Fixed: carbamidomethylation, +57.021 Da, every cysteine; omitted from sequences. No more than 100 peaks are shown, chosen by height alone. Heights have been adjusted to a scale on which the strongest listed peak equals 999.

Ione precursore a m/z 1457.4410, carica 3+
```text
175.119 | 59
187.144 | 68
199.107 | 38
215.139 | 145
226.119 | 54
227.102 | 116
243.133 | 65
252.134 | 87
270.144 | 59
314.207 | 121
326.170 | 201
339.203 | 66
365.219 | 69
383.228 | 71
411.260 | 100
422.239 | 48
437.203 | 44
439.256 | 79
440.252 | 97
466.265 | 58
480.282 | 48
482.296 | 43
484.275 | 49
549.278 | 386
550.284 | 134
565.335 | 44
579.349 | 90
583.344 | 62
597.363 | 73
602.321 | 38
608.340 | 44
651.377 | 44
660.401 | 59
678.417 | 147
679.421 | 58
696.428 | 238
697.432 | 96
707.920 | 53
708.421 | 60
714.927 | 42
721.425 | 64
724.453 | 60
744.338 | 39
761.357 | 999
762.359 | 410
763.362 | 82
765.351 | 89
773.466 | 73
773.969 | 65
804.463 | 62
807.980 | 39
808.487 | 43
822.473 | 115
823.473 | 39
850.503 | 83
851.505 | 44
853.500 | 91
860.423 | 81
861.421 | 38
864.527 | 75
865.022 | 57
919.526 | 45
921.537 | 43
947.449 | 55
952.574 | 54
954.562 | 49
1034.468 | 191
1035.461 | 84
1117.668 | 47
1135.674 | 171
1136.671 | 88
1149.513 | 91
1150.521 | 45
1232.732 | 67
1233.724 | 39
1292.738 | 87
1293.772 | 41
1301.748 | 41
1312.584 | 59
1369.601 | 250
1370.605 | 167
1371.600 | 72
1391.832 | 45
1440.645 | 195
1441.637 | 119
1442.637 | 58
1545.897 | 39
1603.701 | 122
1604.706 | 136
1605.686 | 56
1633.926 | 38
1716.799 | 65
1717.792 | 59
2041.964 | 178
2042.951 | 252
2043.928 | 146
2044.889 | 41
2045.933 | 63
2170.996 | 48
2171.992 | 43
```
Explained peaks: y1 (175.119) | a2 (187.144) | TP internal (199.107) | b2 (215.139) | PQ internal (226.119) | EP internal (227.102) | LE internal (243.133) | PAT-18 internal (252.134) | PAT internal (270.144) | b3 (314.207) | PEV internal (326.170) | LPQ internal (339.203) | PATL internal (383.228) | b4 (411.260) | VIEP internal (439.256) | TLPQ internal (440.252) | PATLP internal (480.282) | b5 (482.296) | y4 (549.278) | y4 13C (550.284) | b6-18 (565.335) | b6 (583.344) | PEVLY internal (602.321) | PATLPQ internal (608.340) | b7-18 (678.417) | b7-18 13C (679.421) | b7 (696.428) | b7 13C (697.432) | y6-17 (744.338) | y6 (761.357) | y6 13C (762.359) | y6 13C2 (763.362) | y7 (860.423) | y7 13C (861.421) | b9 (921.537) | y8 (947.449) | b11-18 (1117.668) | b11 (1135.674) | b11 13C (1136.671) | y10 (1149.513) | y10 13C (1150.521) | b12 (1232.732) | y11 (1312.584) | y12 (1369.601) | y12 13C (1370.605) | y12 13C2 (1371.600) | y13 (1440.645) | y13 13C (1441.637) | y13 13C2 (1442.637) | y14 (1603.701) | y14 13C (1604.706) | y15 (1716.799) | y15 13C (1717.792) | y18 (2041.964) | y18 13C (2042.951) | y19 (2170.996) | y19 13C (2171.992)
Assignment: TIVPATLPQLTPTLVSLLEVIEPEVLYAGYDSSVPDSTWR
How sure: 99%
Formula: C201H317N45O63
Mass error: +0.6 ppm
Intensity explained: 71%
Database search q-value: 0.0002
From protein: Glucocorticoid receptor (NR3C1, P04150)
Organism: Homo sapiens
Measured neutral mass: 4369.301 Da

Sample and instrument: Sampled organism(s): Homo sapiens. Peptides were generated by digestion with trypsin. The measurements used LTQ Orbitrap Elite as the mass spectrometer and HCD for fragmentation.